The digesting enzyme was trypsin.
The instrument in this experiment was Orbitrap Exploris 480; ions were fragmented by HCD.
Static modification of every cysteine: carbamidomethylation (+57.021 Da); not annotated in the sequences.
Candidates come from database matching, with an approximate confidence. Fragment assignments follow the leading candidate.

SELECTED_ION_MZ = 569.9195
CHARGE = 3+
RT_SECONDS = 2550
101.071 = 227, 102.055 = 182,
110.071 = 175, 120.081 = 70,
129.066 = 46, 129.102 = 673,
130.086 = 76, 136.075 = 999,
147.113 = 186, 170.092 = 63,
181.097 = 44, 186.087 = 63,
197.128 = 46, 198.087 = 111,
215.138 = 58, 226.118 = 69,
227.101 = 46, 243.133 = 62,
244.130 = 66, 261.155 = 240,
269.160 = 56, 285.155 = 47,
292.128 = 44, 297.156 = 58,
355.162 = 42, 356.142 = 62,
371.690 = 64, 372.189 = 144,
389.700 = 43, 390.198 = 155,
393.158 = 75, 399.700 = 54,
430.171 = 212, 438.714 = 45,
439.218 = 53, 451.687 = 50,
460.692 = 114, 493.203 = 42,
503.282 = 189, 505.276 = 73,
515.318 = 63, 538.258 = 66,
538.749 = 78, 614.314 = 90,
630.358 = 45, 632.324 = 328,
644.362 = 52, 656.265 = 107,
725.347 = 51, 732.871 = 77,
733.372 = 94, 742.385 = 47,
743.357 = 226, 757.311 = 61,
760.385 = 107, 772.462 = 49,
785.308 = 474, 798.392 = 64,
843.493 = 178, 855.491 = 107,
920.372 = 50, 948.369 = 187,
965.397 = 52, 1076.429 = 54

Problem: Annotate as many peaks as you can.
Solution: 147.113 = y1 +K, 261.155 = y2 +N, 390.198 = y3 +E, 503.282 = y4 +I, 632.324 = y5 +E, 760.385 = y6 +Q, 430.171 = b3 +YEH, 656.265 = b5 +PE, 785.308 = b6 +E, 393.158 = b6++, 948.369 = b7 +Y, 1076.429 = b8 +Q, 129.102 = y1-H2O, 130.086 = y1-NH3, 244.130 = y2-NH3, 372.189 = y3-H2O, 614.314 = y5-H2O, 743.357 = y6-NH3, 371.690 = y6-H2O++, 757.311 = a6, 920.372 = a7, 215.138 = internal EI-CO, 227.101 = internal PE, 243.133 = internal EI, 292.128 = internal YQ, 356.142 = internal PEE, 493.203 = internal EHPE, 101.071 = imm Q, 102.055 = imm E, 110.071 = imm H, 136.075 = imm Y

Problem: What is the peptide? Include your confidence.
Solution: YEHPEEYQEIENK, very strong, 99%

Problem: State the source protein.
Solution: Guanosine-3',5'-bis(Diphosphate) 3'-pyrophosphohydrolase (spoT_2, A0A6N2W9C4, Bacteroides intestinalis), residues 208 to 220 (not unique: other genes encoding it, 2).

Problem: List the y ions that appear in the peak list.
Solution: y1, y2, y3, y4, y5 and y6.

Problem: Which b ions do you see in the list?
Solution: b3, b5, b6, b7 and b8.

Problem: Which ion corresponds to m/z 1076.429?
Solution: m/z 1076.429 = b8; the first 8 residues (YEHPEEYQ), charge 1+.